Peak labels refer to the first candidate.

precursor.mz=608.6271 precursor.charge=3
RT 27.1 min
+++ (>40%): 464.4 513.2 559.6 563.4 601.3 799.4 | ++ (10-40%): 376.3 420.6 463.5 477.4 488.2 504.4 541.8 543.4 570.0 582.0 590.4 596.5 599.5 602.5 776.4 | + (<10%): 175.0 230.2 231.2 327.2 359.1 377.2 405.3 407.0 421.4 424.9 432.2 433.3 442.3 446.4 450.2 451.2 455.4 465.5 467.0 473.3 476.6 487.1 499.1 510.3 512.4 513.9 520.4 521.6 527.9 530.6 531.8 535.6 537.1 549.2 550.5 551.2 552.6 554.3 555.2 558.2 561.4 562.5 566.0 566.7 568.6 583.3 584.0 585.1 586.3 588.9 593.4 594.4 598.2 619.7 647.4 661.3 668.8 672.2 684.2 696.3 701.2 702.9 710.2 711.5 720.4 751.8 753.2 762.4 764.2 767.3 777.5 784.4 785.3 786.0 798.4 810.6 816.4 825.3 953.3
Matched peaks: 405.3 (y3 +TER); 504.4 (y4 +V); 601.3 (y5 +P); 513.2 (y8 2+ +SRT[Phospho]); 359.1 (b1 +[TMT6plex]-E); 488.2 (b2 +E); 799.4 (b5 +PVD); 464.4 (y8-H3PO4 2+); 563.4 (b8-H3PO4 2+); 776.4 (b12-H3PO4 2+); 602.5 (y5 isotope)
First choice: [TMT6plex]-EEPVDSRT[Phospho]PVTER
Match confidence: 95%
Other possibilities: none
Modifications: a TMT 6/10/11-plex tag on the N-terminus and phosphorylation on T8; Molecular formula: C70[13C]4H124N20[15N]O30P; Monoisotopic mass: 1822.8665 Da; Precursor mass error: -3.9 ppm; Intensity explained: 44%; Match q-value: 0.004; From protein: Methyl-CpG-binding protein 2 (MECP2, P51608); Location: 472-484; Species: Homo sapiens; Residues whose order the peaks leave open: P3-D5, S6-T8, T11-R13

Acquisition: The sample analysed here came from Homo sapiens. Recorded for this sample: strain: HEK293T; material: cells; extract: phosphopeptide enrichment (Fe-NTA); fraction: 1. The digest was prepared with trypsin. The mass spectrometer used was Orbitrap Fusion Lumos, with CID as the fragmentation method. The fragment scans are low resolution (about ±0.5 m/z).